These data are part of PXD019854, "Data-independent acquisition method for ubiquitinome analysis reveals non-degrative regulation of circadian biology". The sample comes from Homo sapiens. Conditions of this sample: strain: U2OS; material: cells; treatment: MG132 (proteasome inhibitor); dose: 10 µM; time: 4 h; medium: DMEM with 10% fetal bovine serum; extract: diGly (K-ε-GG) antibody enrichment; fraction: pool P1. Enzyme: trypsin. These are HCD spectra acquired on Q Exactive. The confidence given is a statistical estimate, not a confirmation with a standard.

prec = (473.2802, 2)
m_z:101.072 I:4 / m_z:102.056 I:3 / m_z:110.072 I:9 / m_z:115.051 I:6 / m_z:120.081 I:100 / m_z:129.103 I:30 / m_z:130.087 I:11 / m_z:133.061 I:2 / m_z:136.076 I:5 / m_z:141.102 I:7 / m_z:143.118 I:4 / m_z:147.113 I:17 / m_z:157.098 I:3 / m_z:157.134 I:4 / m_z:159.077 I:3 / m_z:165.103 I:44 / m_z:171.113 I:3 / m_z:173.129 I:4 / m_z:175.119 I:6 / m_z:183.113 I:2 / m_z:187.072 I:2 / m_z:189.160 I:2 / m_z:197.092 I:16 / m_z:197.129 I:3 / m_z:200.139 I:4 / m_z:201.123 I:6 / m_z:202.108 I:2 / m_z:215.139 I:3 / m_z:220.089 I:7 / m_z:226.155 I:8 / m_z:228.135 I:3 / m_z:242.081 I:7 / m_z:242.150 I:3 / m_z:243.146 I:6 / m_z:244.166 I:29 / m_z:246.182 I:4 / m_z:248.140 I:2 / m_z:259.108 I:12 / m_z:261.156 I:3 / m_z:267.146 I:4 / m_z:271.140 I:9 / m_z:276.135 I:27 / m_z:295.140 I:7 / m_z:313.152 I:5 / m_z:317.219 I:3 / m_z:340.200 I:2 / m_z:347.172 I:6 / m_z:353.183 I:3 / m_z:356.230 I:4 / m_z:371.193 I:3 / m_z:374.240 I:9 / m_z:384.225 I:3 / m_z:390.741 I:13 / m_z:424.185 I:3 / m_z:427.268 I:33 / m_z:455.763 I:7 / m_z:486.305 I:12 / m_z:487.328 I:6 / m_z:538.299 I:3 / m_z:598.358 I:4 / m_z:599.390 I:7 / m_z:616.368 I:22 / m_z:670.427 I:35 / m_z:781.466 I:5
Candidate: FQALK(+114.04)PK (very strong, 99%)
Modifications: a diglycine remnant of ubiquitin on K5
Molecular formula: C44H72N12O11
Theoretical neutral mass: 944.5444 Da
Error: +1.6 ppm
Intensity explained: 55%
Bonds covered: 5 of 6
Protein's organism: Homo sapiens
Residues whose order the peaks leave open: F1-Q2
Fragment matches:
m/z 147.11: y(1)+
m/z 244.17: y(2)+
m/z 486.31: y(3)+
m/z 599.39: y(4)+
m/z 670.43: y(5)+
m/z 276.14: b(2)+
m/z 347.17: b(3)+
m/z 129.10: y(1)-H2O+
m/z 130.09: y(1)-NH3+
m/z 226.16: y(2)-H2O+
m/z 781.47: y(6)-NH3+
m/z 259.11: b(2)-NH3+
m/z 248.14: a(2)+
m/z 340.20: internal K(+114.04)P
m/z 356.23: internal LK(+114.04)
m/z 427.27: internal ALK(+114.04)
m/z 101.07: imm. Q
m/z 120.08: imm. F